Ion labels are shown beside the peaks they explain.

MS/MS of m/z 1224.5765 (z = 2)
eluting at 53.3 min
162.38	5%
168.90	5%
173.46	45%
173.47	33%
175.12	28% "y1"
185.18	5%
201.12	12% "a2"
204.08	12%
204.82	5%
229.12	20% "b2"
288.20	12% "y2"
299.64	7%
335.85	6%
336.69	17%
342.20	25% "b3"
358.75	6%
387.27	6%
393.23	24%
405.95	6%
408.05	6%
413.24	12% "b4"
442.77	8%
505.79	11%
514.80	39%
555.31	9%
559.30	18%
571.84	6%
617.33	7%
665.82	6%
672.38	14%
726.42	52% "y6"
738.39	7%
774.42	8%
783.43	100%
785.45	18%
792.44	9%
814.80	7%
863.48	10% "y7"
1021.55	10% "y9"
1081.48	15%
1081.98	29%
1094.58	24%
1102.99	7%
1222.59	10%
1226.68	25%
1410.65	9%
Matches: {"DLIAC[Carbamidomethyl]YDGNGSNFGTHPQNVLR": "90%"}
Molecular formula: C104H158N32O35S | Precursor error: +3.9 ppm | Share of listed intensity explained: 24% | Backbone bonds with an ion: 8 of 21 | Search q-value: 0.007 | Measured neutral mass: 2447.138 Da

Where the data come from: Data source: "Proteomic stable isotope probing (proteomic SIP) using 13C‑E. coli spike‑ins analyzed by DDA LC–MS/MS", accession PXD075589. Fecal and culture pellets lysed in SDS/DTT with sonication, TCA/acetone precipitation, urea resolubilisation, iodoacetamide alkylation, FASP trypsin digestion, desalting; spike-in mixes analysed by nanoLC-MS/MS (XSelect CSH C18) on Orbitrap Fusion in DDA mode. Experimental condition: organism: mouse gut microbiome with Escherichia coli spike-in; material: feces peptides spiked with E. coli peptides; treatment: 13C-labeled E. coli peptide spike-in; dose: 50 atom% 13C. Peptides were generated by digestion with trypsin. Precursors were fragmented using HCD; instrument: Orbitrap Fusion.